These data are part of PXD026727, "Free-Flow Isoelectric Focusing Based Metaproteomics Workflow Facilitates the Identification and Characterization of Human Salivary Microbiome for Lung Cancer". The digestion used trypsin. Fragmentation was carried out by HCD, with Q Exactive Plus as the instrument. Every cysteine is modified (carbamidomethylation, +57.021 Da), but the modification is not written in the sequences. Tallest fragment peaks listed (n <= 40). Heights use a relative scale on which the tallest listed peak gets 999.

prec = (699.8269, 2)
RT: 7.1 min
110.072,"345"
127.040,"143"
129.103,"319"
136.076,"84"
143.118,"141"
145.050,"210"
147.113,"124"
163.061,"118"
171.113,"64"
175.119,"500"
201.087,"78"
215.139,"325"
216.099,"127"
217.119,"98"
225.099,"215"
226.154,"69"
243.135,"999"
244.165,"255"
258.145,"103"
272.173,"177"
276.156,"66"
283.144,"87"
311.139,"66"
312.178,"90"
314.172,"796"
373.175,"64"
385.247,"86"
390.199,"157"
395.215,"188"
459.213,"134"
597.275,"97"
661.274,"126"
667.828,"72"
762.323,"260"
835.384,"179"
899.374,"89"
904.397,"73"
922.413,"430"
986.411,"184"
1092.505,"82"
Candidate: LEAVSHTSDM[Oxidation]HR - 0.99
Modified residues: oxidation on M10
Formula: C56H91N19O21S
Precursor mass error: +2.5 ppm
Share of listed intensity explained: 70%
Bond coverage: 9 of 11
Matched peaks: Imm-H (110.07) | internal-AV-CO (143.12) | internal-AV (171.11) | y1 (175.12) | internal-EA (201.09) | a2 (215.14) | internal-SH (225.10) | b2 (243.14) | internal-AVS (258.15) | y2 (312.18) | b3 (314.17) | y3-CH4SO (395.22) | y3 (459.21) | y5-CH4SO (597.28) | y5 (661.27) | p-CH4SO^2+ (667.83) | y6 (762.32) | y7-CH4SO (835.38) | y7 (899.37) | y8-CH4SO (922.41) | y8 (986.41) | y10-CH4SO (1092.51)